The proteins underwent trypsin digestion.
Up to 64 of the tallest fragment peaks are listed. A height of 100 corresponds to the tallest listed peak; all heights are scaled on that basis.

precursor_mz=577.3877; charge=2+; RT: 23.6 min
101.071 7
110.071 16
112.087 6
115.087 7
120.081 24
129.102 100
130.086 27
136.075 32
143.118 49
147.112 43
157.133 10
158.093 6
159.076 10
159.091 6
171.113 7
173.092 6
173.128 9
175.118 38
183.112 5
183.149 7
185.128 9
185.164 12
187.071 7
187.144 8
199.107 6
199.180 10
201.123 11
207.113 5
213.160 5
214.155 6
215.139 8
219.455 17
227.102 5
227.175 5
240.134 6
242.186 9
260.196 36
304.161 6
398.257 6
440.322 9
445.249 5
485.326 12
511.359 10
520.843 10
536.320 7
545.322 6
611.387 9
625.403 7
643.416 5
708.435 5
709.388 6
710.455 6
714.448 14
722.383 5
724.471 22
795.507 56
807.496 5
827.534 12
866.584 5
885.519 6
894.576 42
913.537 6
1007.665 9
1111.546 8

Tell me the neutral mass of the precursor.
1152.761 Da, where the mass equals 2 times (m/z − 1.00728).

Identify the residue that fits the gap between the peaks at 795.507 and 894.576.
A gap of 99.069 fits valine (V), residue mass 99.068.

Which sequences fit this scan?
LAK(+14.02)LAGGVAVLK 90%

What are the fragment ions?
* 129.10 = y1-H2O
* 130.09 = y1-NH3
* 147.11 = y1
* 157.13 = a2
* 185.13 = b2
* 242.19 = y2-H2O
* 260.20 = y2
* 398.26 = b9(2+)
* 440.32 = b4
* 485.33 = y10(2+)
* 511.36 = b5
* 520.84 = y11(2+)
* 625.40 = b7
* 643.42 = y7
* 714.45 = y8
* 724.47 = b8
* 795.51 = b9
* 827.53 = y9
* 866.58 = a10
* 894.58 = b10
* 1007.67 = b11

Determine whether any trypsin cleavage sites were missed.
No site was missed.